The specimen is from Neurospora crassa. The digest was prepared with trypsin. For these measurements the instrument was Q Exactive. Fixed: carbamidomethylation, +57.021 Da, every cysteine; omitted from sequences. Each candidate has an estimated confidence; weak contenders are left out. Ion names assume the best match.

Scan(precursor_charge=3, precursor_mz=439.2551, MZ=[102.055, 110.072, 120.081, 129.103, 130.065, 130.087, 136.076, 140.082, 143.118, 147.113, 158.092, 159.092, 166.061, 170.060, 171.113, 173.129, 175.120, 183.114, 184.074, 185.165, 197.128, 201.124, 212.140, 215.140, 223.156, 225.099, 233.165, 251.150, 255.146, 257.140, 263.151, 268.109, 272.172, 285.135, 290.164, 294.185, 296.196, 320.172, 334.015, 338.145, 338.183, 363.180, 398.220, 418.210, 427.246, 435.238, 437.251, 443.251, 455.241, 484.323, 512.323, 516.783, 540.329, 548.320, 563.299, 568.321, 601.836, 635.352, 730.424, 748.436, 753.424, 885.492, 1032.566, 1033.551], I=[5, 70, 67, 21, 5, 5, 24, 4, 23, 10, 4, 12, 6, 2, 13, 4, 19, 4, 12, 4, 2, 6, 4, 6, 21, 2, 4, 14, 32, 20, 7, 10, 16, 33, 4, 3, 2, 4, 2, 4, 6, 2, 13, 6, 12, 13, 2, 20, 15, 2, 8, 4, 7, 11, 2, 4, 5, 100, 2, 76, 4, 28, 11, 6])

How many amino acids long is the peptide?
Residues: 11.

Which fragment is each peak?
| m/z | ion |
|---|---|
| 175.120 | y1 +R |
| 272.172 | y2 +P |
| 435.238 | y3 +Y |
| 548.320 | y4 +L |
| 635.352 | y5 +S |
| 748.436 | y6 +I |
| 885.492 | y7 +H |
| 443.251 | y7++ |
| 1032.566 | y8 +F |
| 516.783 | y8++ |
| 601.836 | y10++ +GI |
| 171.113 | b2 +IG |
| 568.321 | b5 +IFH |
| 158.092 | y1-NH3 |
| 255.146 | y2-NH3 |
| 418.210 | y3-NH3 |
| 730.424 | y6-H2O |
| 143.118 | a2 |
| 540.329 | a5 |
| 173.129 | internal-IS-CO |
| 183.114 | internal-IS-H2O |
| 201.124 | internal-IS |
| 223.156 | internal-HI-CO |
| 251.150 | internal-HI |
| 257.140 | internal-FH-CO |
| 285.135 | internal-FH |
| 320.172 | internal-HIS-H2O |
| 338.183 | internal-HIS |
| 398.220 | internal-IFH |
| 455.241 | internal-GIFH |
| 110.072 | imm. H |
| 120.081 | imm. F |
| 136.076 | imm. Y |

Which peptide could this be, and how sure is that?
1) IGIFHISLYPR (high, 99%)

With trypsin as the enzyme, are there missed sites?
No site was missed.

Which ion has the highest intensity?
The peak at m/z 635.352 is y5: the last 5 residues (SLYPR), charge 1+.